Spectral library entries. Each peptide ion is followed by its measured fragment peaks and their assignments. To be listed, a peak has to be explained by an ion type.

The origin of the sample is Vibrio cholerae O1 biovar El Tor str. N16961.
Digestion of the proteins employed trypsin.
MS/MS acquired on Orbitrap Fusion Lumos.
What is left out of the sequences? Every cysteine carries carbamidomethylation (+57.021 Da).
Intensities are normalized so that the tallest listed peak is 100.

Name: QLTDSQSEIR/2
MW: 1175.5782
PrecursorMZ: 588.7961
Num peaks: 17
101.071 11 a1
102.054 6 imm. E
175.119 20 y1
214.155 36 a2
224.140 14 b2-18
225.123 13 b2-17
242.150 14 b2
288.203 25 y2
326.170 10 b3-17
417.245 6 y3
440.214 7 b4-18
504.279 30 y4
632.336 17 y5
719.369 54 y6
834.396 42 y7
935.443 100 y8
1048.534 11 y9
Assignment confidence: 0.99

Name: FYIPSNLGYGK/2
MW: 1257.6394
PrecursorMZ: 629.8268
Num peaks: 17
120.081 34 imm. F
129.103 34 y1-18
130.087 8 y1-17
136.076 43 imm. Y
147.113 16 y1
186.124 20 y2-18
204.135 22 y2
283.145 94 a2
311.139 58 b2
418.218 15 y8^2
424.218 16 b3
537.306 8 y5
651.349 7 y6
738.377 11 y7
817.427 8 b7-18
835.432 100 b7
948.518 19 y9
Assignment confidence: 0.99

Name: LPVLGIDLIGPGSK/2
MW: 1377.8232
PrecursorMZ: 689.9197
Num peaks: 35
129.103 14 y1-18
147.113 7 y1
169.134 39 internal PV-28
183.149 29 a2
185.165 6 internal VL-28
197.129 42 internal PV
211.144 50 b2
213.160 3 internal VL
234.146 3 y2
286.141 3 internal GID
292.202 4 b3-18
299.136 3 internal GPGS
310.213 60 b3
388.220 30 y4
395.302 12 a4
399.225 9 internal LGID
423.297 11 b4
427.233 6 y5-18
445.241 70 y5
452.325 6 a5
480.321 10 b5
558.326 17 y6
595.348 5 internal PVLGID
633.377 25 y13^2
671.413 15 y7
708.430 7 b7
786.436 31 y8
821.518 5 b8
899.523 17 y9
938.530 4 y10-18
956.542 100 y10
1051.615 4 y11-18
1069.626 95 y11
1168.694 35 y12
1265.746 7 y13
Assignment confidence: 0.99